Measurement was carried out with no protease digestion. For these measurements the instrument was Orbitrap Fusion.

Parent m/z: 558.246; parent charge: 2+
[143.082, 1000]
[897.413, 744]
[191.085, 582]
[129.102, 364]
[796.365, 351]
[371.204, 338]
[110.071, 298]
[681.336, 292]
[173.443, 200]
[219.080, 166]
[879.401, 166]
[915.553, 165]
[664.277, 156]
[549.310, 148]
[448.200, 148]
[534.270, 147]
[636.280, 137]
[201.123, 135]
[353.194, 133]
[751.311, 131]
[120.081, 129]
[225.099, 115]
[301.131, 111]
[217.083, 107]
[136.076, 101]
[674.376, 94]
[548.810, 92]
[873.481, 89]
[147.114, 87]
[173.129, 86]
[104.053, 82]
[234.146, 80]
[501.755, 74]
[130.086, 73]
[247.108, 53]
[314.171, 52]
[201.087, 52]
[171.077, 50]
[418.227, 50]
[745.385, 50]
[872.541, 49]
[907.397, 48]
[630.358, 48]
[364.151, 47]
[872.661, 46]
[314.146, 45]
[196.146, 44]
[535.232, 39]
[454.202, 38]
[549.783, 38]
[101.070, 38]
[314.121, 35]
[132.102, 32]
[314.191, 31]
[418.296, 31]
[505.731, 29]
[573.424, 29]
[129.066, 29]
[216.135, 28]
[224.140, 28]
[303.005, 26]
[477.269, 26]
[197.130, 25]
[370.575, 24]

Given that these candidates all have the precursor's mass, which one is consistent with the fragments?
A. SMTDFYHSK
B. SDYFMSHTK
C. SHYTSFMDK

The answer is A, SMTDFYHSK. The counts of b and y ions that match are 8 for A, 1 for B and 3 for C.

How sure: firm, 99%
Identified fragments:
* 897.41 = y7
* 191.09 = a2
* 129.10 = y1-H2O
* 796.37 = y6
* 371.20 = y3
* 110.07 = imm H
* 681.34 = y5
* 219.08 = b2
* 879.40 = y7-H2O
* 448.20 = FYH internal
* 534.27 = y4
* 353.19 = y3-H2O
* 120.08 = imm F
* 225.10 = HS internal
* 301.13 = YH internal
* 217.08 = TD internal
* 136.08 = imm Y
* 147.11 = y1
* 104.05 = imm M
* 234.15 = y2
* 130.09 = y1-NH3
* 364.15 = TDF internal
* 535.23 = FYHS internal
* 505.73 = y8-H2O++
* 216.14 = y2-H2O